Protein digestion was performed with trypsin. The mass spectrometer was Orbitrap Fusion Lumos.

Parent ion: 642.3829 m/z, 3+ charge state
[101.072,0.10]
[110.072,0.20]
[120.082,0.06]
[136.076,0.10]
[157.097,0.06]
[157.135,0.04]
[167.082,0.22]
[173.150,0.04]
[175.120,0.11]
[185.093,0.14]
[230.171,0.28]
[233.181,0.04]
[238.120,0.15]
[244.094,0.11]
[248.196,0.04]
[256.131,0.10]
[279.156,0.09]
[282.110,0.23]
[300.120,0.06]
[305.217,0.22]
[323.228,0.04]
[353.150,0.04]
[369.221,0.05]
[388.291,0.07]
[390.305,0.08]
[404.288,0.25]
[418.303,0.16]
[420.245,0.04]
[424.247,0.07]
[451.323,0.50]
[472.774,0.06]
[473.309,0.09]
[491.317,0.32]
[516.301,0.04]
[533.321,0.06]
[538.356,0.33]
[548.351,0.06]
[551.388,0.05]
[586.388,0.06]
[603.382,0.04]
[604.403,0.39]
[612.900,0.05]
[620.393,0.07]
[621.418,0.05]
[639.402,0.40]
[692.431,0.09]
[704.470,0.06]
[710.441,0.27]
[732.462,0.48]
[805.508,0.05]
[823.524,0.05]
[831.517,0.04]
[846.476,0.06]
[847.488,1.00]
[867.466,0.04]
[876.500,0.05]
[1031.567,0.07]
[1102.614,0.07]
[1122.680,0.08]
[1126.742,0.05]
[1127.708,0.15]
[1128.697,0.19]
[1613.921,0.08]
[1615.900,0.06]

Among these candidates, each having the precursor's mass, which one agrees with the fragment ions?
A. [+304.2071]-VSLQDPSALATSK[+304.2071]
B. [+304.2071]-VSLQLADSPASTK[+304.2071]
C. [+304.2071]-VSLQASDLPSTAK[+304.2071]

The peptide is [+304.2071]-VSLQDPSALATSK[+304.2071] (A). Tally of matched b and y ions: 12 for A, 7 for B and 6 for C.

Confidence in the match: 0.99
Assigned peaks: 101.07 = imm. Q, 157.10 = internal-PS-CO, 167.08 = internal-PS-H2O, 185.09 = internal-PS, 238.12 = internal-PSA-H2O, 244.09 = internal-QD, 256.13 = internal-PSA, 282.11 = internal-DPS-H2O, 300.12 = internal-DPS, 305.22 = whole tag, 404.29 = b1, 451.32 = y1, 473.31 = b2-H2O, 491.32 = b2, 538.36 = y2, 586.39 = b3-H2O, 604.40 = b3, 639.40 = y3, 692.43 = y4-H2O, 704.47 = a4, 710.44 = y4, 732.46 = b4, 805.51 = y5-H2O, 823.52 = y5, 847.49 = b5, 1031.57 = b7, 1102.61 = b8